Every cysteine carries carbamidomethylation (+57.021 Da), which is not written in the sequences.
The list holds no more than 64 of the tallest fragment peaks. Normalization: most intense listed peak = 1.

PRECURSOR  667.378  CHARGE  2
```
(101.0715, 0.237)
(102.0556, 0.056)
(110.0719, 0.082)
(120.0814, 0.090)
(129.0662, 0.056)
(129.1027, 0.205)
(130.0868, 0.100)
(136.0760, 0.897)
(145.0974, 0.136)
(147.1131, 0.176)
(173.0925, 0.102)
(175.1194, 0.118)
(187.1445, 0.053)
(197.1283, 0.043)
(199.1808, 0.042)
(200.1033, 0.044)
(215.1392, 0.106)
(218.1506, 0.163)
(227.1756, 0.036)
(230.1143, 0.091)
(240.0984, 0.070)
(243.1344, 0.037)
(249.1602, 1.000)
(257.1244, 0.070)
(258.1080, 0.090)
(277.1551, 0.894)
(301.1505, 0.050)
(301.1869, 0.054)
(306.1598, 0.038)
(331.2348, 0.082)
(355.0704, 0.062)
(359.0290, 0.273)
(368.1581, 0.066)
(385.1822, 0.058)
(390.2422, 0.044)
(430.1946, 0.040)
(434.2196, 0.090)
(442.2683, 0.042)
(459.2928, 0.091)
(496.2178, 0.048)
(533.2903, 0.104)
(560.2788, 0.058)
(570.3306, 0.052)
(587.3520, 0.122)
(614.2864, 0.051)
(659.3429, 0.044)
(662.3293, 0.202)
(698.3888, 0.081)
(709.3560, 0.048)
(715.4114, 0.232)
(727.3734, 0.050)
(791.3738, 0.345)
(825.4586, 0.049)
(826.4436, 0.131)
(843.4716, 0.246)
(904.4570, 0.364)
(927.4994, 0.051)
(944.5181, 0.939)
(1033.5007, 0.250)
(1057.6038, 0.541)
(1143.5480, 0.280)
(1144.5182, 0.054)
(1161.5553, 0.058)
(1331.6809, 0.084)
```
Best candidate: YLITQQQQLAK, probability 0.99
Intensity explained: 65%
Protein's organism: Trypanosoma brucei
Stretches of unproven order: Y1-L2
Peaks accounted for: y1 (147.1131), y2 (218.1506), y3 (331.2348), y4 (459.2928), y5 (587.3520), y6 (715.4114), y7 (843.4716), y8 (944.5181), y9 (1057.6038), b2 (277.1551), b3 (390.2422), y1-18 (129.1027), y1-17 (130.0868), y4-17 (442.2683), y5-17 (570.3306), y6-17 (698.3888), y7-17 (826.4436), y8-17 (927.4994), a2 (249.1602), IT-28 internal (187.1445), IT-18 internal (197.1283), LI-28 internal (199.1808), IT internal (215.1392), LI internal (227.1756), TQ internal (230.1143), QQ internal (257.1244), QQQ internal (385.1822), Imm-Q (101.0715), Imm-Y (136.0760)

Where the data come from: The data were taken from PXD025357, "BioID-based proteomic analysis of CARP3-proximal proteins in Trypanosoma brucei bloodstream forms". Species: Trypanosoma brucei. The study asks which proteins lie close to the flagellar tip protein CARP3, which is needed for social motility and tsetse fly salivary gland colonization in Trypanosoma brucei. Conditions of this sample: material: cells; time: bloodstream form. Proteins were subjected to digestion with trypsin. The measurements were made on Q Exactive. Charge deconvolution was applied to those fragments whose charge was readable.